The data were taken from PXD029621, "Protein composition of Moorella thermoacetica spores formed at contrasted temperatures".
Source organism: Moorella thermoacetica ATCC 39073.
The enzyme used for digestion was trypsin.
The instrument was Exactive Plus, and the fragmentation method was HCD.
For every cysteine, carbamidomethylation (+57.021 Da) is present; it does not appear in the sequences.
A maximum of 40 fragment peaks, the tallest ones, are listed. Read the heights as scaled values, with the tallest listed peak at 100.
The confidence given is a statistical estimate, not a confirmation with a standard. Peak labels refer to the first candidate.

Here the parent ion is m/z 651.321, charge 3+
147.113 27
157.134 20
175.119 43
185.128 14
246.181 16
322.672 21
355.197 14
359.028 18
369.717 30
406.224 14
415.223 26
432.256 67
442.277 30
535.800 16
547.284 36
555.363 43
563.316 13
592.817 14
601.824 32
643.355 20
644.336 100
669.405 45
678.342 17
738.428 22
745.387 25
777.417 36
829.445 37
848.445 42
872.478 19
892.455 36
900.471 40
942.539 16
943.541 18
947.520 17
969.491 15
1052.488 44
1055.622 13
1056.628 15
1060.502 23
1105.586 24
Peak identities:
internal AI-28	157.13
y1	175.12
internal AI	185.13
y5^2+	322.67
b7^2+	415.22
y3	432.26
b4	442.28
y4	547.28
b5	555.36
y5	644.34
b6	669.41
y6	745.39
a8	872.48
y7	892.46
b8	900.47
y8	1052.49
b9	1060.50
Interpretation: RLTAINCACFTPN(+0.98)KER 98%
Molecular formula: C81H134N26O26S2 | From protein: 2-hydroxyglutaryl-CoA dehydratase, D-component (Moth_1418, Q2RIK8) | Protein's organism: Moorella thermoacetica | Neutral mass: 1950.941 Da | Order not fixed by the main ion series: R1-A4, K14-E15